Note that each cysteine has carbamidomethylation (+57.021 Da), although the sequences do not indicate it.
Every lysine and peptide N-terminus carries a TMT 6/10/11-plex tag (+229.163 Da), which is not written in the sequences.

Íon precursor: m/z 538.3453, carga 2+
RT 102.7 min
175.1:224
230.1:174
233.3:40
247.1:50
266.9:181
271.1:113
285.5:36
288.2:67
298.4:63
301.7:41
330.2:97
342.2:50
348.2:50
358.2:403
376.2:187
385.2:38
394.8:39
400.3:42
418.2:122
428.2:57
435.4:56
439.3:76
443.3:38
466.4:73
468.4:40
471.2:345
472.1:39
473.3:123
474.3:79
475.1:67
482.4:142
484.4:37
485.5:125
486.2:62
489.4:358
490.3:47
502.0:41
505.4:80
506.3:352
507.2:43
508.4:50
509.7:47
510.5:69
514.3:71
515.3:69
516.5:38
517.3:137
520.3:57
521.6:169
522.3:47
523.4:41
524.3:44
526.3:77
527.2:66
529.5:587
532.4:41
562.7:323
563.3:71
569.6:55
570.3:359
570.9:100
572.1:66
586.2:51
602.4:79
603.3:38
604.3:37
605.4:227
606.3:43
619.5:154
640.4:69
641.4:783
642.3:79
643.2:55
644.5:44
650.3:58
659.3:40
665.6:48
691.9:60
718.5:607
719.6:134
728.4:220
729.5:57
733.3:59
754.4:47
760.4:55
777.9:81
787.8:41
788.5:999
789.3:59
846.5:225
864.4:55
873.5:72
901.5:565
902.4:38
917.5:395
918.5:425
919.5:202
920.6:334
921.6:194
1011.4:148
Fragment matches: 175.1 y1 +R | 288.2 y2 +I | 506.3 y4 +AF | 605.4 y5 +V | 718.5 y6 +L | 358.2 b1 +Q | 471.2 b2 +L | 570.3 b3 +V | 641.4 b4 +A | 788.5 b5 +F | 901.5 b6 +I | 271.1 y2-NH3 | 418.2 y3-NH3 | 330.2 a1 | 443.3 a2 | 529.5 p-H2O 2+ | 472.1 b2 isotope | 507.2 y4 isotope | 606.3 y5 isotope | 642.3 b4 isotope | 719.6 y6 isotope | 789.3 b5 isotope | 902.4 b6 isotope
ID: QLVAFIR
Certainty: firm, 99%
Alternatives: n/a
Chemical formula: C48[13C]4H87N12[15N]O11
Backbone bonds with an ion: 6 of 6
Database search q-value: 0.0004
Order not fixed by the main ion series: none

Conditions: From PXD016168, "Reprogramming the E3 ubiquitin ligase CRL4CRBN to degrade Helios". The analysed material came from Homo sapiens. Sample conditions: run type: fraction series; strain: Jurkat; material: cells; health: T-cell acute lymphoblastic leukemia cell line; time: 4 hours; tmt channels: vehicle (DMSO) x3, ALV1 1 µM, ALV2 1 µM; fraction: 4. Proteins were proteolysed with trypsin. The instrument was Orbitrap Fusion Lumos, and the fragmentation method was CID. Fragments were measured at unit resolution, so match them within 0.5 m/z.